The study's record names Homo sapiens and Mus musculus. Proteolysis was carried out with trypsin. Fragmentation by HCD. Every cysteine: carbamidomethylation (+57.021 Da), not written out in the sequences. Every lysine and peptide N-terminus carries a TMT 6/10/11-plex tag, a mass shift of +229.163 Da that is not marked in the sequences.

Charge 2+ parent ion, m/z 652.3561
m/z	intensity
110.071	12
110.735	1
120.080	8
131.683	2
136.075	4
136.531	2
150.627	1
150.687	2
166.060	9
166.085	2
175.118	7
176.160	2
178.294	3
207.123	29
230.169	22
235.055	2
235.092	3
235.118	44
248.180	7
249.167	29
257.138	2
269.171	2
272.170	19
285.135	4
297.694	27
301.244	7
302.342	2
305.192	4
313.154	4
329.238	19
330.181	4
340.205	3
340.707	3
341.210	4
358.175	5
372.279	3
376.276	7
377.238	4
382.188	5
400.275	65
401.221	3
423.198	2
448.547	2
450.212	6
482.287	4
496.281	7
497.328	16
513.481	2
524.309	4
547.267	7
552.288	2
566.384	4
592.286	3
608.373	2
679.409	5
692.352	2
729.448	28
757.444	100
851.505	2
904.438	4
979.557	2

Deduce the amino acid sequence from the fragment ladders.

For precursor m/z 652.3561 and charge 2+: neutral mass 1302.698 Da.

y series, C-terminal end first, starting from the mass of water plus a proton (19.018):
y1 166.085: +147.067 = F
y2 313.154: +147.069 = F
y3 450.212: +137.058 = H
y4 547.267: +97.055 = P
y 904.438: +357.171 = a gap (residues unknown)
Intact peptide (MH+) less the final y ion: 399.27 = a gap, perhaps A + V, or G + L/I, after taking off the terminal +229.16

We read the b series from the N-terminus, starting from a proton (1.007):
b1 329.238: +328.231 = V with the terminal +229.16
b2 400.275: +71.037 = A
b3 497.328: +97.053 = P
b5 757.444: +260.116 = a gap, perhaps L/I + M(+15.99), or P + Y

From these steps alone: VAP{260.116}PHFF.

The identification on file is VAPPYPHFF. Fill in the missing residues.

260.116 = PY (calculated 260.116)
The whole peptide comes to 1302.696 Da, against 1302.698 measured.

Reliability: almost certain, 99%
Peaks accounted for: 110.071 is H immonium; 120.080 is F immonium; 136.075 is Y immonium; 166.085 is y(1); 207.123 is internal-PH-CO; 230.169 is whole tag; 235.118 is internal-PH; 257.138 is internal-HF-CO; 285.135 is internal-HF; 301.244 is a(1); 313.154 is y(2); 329.238 is b(1); 358.175 is internal-PPY; 372.279 is a(2); 382.188 is internal-PHF; 400.275 is b(2); 450.212 is y(3); 496.281 is b(7) 2+; 497.328 is b(3); 547.267 is y(4); 592.286 is internal-PPYPH; 729.448 is a(5); 757.444 is b(5); 904.438 is y(7)